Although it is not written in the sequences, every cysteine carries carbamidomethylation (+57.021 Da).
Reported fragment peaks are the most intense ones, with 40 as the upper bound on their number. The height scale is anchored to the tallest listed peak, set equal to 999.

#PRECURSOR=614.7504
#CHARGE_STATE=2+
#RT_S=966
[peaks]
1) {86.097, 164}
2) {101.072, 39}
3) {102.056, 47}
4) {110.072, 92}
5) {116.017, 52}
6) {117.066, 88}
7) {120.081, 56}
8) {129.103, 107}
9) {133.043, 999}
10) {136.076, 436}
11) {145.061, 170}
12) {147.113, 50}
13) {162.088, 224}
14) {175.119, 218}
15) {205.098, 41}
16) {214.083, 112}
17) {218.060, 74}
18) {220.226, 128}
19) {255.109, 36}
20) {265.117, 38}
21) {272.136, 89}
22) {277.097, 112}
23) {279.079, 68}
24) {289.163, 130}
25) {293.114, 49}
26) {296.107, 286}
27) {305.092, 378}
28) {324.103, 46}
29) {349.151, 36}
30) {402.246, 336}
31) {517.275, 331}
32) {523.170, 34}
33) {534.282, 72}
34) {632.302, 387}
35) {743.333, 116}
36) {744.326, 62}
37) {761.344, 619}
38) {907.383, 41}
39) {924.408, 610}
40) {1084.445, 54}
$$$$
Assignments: 175.119 is y1 +R, 289.163 is y2 +N, 402.246 is y3 +I, 517.275 is y4 +D, 632.302 is y5 +D, 761.344 is y6 +E, 924.408 is y7 +Y, 1084.445 is y8 +C, 145.061 is b2 +SG, 305.092 is b3 +C, 272.136 is y2-17, 743.333 is y6-18, 907.383 is y7-17, 117.066 is a2, 277.097 is a3, 218.060 is internal-GC, 265.117 is internal-YE-28, 293.114 is internal-YE, 296.107 is internal-CY-28, 324.103 is internal-CY, 523.170 is internal-YEDD, 86.097 is imm. L/I, 102.056 is imm. E, 133.043 is imm. C(cam), 136.076 is imm. Y
Candidate peptides: {"SGCYEDDINR": 0.99}
Mods: only the fixed ones
Elemental formula: C48H73N15O21S
Calculated monoisotopic mass: 1227.4826 Da
Precursor mass error: +3.0 ppm
Bonds covered: 8 of 9
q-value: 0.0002
Protein: Endoplasmin, putative (PF3D7_1222300, Q8I0V4)
Position in protein: 516-525

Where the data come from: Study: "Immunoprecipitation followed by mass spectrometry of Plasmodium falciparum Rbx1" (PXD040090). Sample species: Plasmodium falciparum 3D7. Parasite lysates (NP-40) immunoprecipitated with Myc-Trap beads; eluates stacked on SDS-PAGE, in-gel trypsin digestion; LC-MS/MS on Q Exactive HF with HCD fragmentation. Experimental condition: treatment: Myc-Trap immunoprecipitation; extract: anti-Myc immunoprecipitate eluate. The protease here was trypsin. The peptide ions were fragmented by HCD; the mass spectrometer was Q Exactive HF.